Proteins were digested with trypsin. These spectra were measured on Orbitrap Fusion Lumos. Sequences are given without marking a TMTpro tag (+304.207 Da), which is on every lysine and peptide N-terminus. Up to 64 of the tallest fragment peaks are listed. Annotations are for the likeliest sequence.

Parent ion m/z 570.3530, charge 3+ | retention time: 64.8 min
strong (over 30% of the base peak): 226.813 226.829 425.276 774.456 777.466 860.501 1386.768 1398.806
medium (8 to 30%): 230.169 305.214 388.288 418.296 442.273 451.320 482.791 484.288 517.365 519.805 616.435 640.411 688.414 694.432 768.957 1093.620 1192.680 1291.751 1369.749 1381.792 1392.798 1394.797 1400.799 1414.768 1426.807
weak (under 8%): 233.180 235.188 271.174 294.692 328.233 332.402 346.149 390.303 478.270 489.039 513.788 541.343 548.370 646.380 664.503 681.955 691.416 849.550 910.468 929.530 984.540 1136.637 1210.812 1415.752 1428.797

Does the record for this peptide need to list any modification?
No modifications to list.

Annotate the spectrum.
y4^2 at 425.276, b5 at 860.501, b2 at 517.365, y8 at 1291.751, b1 at 418.296, y7 at 1192.680, cleaved tag at 305.214, b3 at 616.435, b7-18^2 at 694.432, y6 at 1093.620, y5^2 at 482.791, y8^2 at 646.380, a1 at 390.303, y4 at 849.550

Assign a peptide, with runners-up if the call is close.
LVVEDLKER - 99%

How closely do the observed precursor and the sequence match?
Compared with the calculated m/z (570.3533), the error amounts to -0.5 ppm.

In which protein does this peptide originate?
Menaquinone-specific isochorismate synthase (menF, Q6MHQ4), residues 216 to 224.

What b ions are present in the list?
b1, b2, b3 and b5.